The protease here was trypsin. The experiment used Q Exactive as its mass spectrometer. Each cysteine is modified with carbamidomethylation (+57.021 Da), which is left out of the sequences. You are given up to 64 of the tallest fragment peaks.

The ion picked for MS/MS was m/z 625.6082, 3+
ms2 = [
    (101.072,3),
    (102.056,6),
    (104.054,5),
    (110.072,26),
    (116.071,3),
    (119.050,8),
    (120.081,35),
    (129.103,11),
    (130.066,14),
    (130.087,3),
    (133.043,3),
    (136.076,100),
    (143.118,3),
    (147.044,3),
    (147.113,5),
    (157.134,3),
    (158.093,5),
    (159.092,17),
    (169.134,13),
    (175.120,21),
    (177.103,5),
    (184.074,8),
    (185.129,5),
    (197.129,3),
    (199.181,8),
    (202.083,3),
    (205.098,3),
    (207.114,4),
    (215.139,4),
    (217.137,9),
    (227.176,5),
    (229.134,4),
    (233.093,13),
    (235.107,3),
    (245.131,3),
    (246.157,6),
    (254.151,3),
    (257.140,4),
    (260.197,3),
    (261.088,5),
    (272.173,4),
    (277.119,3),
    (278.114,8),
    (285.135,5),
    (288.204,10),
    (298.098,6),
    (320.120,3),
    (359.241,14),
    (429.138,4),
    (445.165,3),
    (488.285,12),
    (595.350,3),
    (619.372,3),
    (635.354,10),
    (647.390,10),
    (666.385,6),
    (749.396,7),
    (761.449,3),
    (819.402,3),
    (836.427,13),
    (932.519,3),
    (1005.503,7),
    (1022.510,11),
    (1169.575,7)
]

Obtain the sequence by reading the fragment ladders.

The precursor appears at m/z 625.6082 with charge 3+; its neutral mass is 1873.803 Da.

Series: y; read from: C-terminus; start: water plus a proton (19.018):
y1 175.120: +156.102 = R
y2 246.157: +71.037 = A
y3 359.241: +113.084 = L/I
y4 488.285: +129.044 = E
y5 635.354: +147.069 = F
y6 749.396: +114.042 = N
y7 836.427: +87.031 = S
y8 1022.510: +186.083 = W
y9 1169.575: +147.065 = F
From the last y ion up to MH+: 705.24 = residues not identified by this step

The steps fix {705.24}FWSNFELAR, where a mass stands for residues that they leave open. Read L as L or I.

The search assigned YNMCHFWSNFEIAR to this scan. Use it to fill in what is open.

705.24 = YNMC[+57.0215]H (calculated 705.236)
The whole peptide comes to 1873.803 Da, against 1873.803 measured.

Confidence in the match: 99%
Annotation: 102.056 E immonium | 104.054 M immonium | 110.072 H immonium | 120.081 F immonium | 133.043 C(cam) immonium | 136.076 Y immonium | 157.134 IA-28 internal | 158.093 y1-17 | 159.092 W immonium | 175.120 y1 | 184.074 SN-18 internal | 185.129 IA internal | 202.083 SN internal | 246.157 y2 | 257.140 HF-28 internal | 261.088 b2-17 | 277.119 FE internal | 278.114 b2 | 285.135 HF internal | 298.098 CH internal | 359.241 y3 | 429.138 MCH internal | 445.165 CHF internal | 488.285 y4 | 635.354 y5 | 749.396 y6 | 819.402 y7-17 | 836.427 y7 | 1022.510 y8 | 1169.575 y9